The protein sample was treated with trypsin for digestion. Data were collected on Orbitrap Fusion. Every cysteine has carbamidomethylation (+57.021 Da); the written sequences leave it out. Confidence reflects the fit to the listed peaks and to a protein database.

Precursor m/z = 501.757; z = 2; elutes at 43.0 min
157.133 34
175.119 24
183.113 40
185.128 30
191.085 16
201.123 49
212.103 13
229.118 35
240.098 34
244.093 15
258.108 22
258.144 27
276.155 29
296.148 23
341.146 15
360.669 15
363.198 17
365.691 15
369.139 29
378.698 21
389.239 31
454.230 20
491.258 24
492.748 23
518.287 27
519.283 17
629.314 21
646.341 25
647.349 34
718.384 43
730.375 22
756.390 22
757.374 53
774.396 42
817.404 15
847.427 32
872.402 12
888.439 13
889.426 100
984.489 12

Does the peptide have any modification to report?
No modifications to list.

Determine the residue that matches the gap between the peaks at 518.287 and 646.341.
Gap: 128.054 | Match: glutamine (Q) | Residue mass: 128.059

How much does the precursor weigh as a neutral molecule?
Using (m/z − 1.00728) × 2, the mass is 1001.499 Da.

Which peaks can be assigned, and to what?
276.155 y2+ +EK | 389.239 y3+ +L | 518.287 y4+ +E | 646.341 y5+ +Q | 774.396 y6+ +Q | 889.426 y7+ +D | 229.118 b2+ +LD | 258.144 y2-H2O+ | 629.314 y5-NH3+ | 756.390 y6-H2O+ | 757.374 y6-NH3+ | 378.698 y6-H2O++ | 872.402 y7-NH3+ | 201.123 a2+ | 240.098 int(QE-H2O) | 244.093 int(DQ) | 258.108 int(QE)

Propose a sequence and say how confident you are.
LDQQELEK (99%)
Probably mixed in: M(+15.99)ADAIHEAGVQTSR, 3+, precursor 501.24. Ions: 175.119 y1+ | 363.198 y3+ | 491.258 y4+ | 647.349 y6+ | 718.384 y7+ | 847.427 y8+ | 984.489 y9+